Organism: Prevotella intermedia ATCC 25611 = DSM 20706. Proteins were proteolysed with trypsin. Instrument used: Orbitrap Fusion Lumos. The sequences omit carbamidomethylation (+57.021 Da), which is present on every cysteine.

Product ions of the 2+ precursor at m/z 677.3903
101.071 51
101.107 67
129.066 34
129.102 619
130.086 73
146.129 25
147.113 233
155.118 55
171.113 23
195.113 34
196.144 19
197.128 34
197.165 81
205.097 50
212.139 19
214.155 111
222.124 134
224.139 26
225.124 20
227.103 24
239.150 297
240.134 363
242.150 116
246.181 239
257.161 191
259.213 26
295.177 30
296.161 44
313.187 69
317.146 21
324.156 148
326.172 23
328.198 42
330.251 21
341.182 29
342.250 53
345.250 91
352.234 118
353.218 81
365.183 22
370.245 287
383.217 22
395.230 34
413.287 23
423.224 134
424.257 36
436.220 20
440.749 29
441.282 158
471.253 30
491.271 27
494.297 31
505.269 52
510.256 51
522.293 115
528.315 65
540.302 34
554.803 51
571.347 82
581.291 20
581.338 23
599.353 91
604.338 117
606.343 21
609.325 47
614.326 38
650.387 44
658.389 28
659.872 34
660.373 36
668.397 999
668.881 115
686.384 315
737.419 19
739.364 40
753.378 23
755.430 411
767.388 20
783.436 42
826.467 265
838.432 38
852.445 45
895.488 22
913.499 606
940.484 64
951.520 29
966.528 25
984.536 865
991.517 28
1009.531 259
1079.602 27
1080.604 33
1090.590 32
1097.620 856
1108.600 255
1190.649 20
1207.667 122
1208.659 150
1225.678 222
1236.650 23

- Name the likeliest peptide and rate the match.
  KQIASASPPEVVK
Est. probability: 99%

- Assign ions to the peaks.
  668.40 y6
984.54 y10
1097.62 y11
129.10 y1-H2O
913.50 y9
755.43 y7
240.13 b2-NH3
686.38 b7
239.15 b2-H2O
370.25 b3
826.47 y8
1009.53 b10
1108.60 b11
246.18 y2
147.11 y1
1225.68 y12
257.16 b2
441.28 b4
1208.66 y12-NH3
324.16 int. PPE
423.22 int. PPEV
1207.67 b12
352.23 b3-H2O
604.34 b12²⁺
242.15 int. QI
522.29 int. PPEVV
668.88 parent-NH3²⁺
214.16 int. QI-CO
345.25 y3
599.35 b6
571.35 y5
353.22 b3-NH3
130.09 y1-NH3
313.19 int. QIA
101.11 a1
528.32 b5
342.25 a3
505.27 b10²⁺
554.80 b11²⁺
101.07 imm. Q
650.39 y6-H2O
783.44 b8
424.26 b4-NH3
195.11 int. PP
1080.60 y11-NH3
1090.59 b11-H2O
440.75 b9²⁺
658.39 a7
991.52 b10-H2O
1079.60 y11-H2O
966.53 y10-H2O
227.10 int. PE
413.29 a4
326.17 int. PEV
581.34 b6-H2O
383.22 b8-H2O²⁺
895.49 y9-H2O
317.15 int. ASAS
1190.65 b12-NH3
737.42 y7-H2O

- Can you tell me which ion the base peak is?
  m/z 668.397 represents y6, namely the last 6 residues (PPEVVK), charge 1+.

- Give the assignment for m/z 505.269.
  The annotation at m/z 505.269 is b10²⁺, which stands for the first 10 residues (KQIASASPPE), charge 2+.

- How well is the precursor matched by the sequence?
  The m/z calculates to 677.3905, so the error is -0.2 ppm.